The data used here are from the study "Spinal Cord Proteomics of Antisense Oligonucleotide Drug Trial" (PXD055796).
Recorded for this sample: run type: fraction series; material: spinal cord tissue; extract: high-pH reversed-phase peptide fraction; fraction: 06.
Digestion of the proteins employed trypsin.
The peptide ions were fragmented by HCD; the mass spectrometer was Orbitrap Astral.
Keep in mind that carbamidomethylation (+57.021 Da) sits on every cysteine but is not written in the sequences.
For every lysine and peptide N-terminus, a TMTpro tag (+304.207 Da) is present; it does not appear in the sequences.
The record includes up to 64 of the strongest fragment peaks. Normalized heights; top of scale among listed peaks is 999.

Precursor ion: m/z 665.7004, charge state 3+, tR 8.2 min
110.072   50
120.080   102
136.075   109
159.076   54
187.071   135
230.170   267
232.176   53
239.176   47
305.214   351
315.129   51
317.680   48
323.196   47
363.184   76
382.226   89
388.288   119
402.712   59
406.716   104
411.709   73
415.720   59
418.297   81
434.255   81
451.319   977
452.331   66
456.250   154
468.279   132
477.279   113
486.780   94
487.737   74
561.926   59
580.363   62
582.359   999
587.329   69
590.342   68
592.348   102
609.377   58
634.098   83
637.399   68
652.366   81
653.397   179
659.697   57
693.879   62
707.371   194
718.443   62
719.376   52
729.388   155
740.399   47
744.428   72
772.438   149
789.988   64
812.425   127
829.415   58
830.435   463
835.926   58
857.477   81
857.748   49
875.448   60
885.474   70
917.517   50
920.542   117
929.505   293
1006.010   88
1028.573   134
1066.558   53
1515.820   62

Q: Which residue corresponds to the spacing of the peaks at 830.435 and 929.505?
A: The gap is 99.070, which matches valine (V), residue mass 99.068.

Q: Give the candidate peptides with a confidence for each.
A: YFGGTVVGEQAMK, probability 0.99

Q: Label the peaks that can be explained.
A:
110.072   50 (?)
120.080   102 (immonium F)
136.075   109 (immonium Y)
159.076   54 (internal-GT)
187.071   135 (internal-GE)
230.170   267 (?)
232.176   53 (?)
239.176   47 (?)
305.214   351 (tag ion)
315.129   51 (internal-GEQ)
317.680   48 (?)
323.196   47 (?)
363.184   76 (?)
382.226   89 (?)
388.288   119 (?)
402.712   59 (?)
406.716   104 (?)
411.709   73 (?)
415.720   59 (?)
418.297   81 (?)
434.255   81 (?)
451.319   977 (y1)
452.331   66 (?)
456.250   154 (?)
468.279   132 (b1)
477.279   113 (?)
486.780   94 (?)
487.737   74 (?)
561.926   59 (?)
580.363   62 (?)
582.359   999 (y2)
587.329   69 (?)
590.342   68 (?)
592.348   102 (?)
609.377   58 (?)
634.098   83 (?)
637.399   68 (?)
652.366   81 (?)
653.397   179 (y3)
659.697   57 (precursor-H2O+++)
693.879   62 (?)
707.371   194 (?)
718.443   62 (?)
719.376   52 (?)
729.388   155 (b4)
740.399   47 (?)
744.428   72 (?)
772.438   149 (?)
789.988   64 (?)
812.425   127 (b5-H2O)
829.415   58 (?)
830.435   463 (b5)
835.926   58 (?)
857.477   81 (?)
857.748   49 (?)
875.448   60 (?)
885.474   70 (?)
917.517   50 (?)
920.542   117 (?)
929.505   293 (b6)
1006.010   88 (?)
1028.573   134 (b7)
1066.558   53 (?)
1515.820   62 (?)

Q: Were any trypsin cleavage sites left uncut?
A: Missed sites: 0.

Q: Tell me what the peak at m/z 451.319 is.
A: m/z 451.319, ion y1, the last residue (K), charge 1+.